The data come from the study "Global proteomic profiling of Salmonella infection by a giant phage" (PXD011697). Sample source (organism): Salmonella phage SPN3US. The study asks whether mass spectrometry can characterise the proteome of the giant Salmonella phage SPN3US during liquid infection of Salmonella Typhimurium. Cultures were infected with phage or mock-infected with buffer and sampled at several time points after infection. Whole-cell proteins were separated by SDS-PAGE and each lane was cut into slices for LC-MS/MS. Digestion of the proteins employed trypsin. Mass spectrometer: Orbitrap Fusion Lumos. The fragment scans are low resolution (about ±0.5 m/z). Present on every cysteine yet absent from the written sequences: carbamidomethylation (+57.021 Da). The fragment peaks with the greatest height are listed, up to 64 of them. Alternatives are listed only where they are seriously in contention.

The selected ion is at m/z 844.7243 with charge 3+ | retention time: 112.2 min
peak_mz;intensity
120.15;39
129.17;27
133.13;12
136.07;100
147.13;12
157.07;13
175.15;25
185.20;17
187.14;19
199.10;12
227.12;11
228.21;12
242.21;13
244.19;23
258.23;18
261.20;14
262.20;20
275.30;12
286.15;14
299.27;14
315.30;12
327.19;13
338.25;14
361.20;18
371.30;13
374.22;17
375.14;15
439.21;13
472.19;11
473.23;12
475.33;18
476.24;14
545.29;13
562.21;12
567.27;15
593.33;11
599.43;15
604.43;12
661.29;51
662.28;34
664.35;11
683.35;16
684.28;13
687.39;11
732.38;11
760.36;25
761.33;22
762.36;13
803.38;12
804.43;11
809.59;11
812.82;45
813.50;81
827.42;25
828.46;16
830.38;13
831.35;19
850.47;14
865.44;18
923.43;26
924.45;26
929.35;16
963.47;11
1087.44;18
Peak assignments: {"175.15": "y1 +R", "361.20": "y3 +GE", "475.33": "y4 +N", "661.29": "y6 +GE", "760.36": "y7 +V", "923.43": "y8 +Y", "338.25": "b3 +[-17.0265]-QLL", "683.35": "b6 +CQG", "830.38": "b7 +M[+15.9949]", "929.35": "b8 +V", "157.07": "y1-H2O", "286.15": "y2-H2O", "120.15": "immonium F", "136.07": "immonium Y"}
Best hit: [-17.0265]-QLLCQGM[+15.9949]VLADAFYYVGENGER
Confidence in the match: confident, 99%
Modified residues: cyclisation to pyroglutamate on the N-terminus and oxidation on M7; Bond coverage: 10 of 21; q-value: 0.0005; Order not fixed by the main ion series: Q1-L3, C4-G6, L9-Y14, G17-E18, G20-E21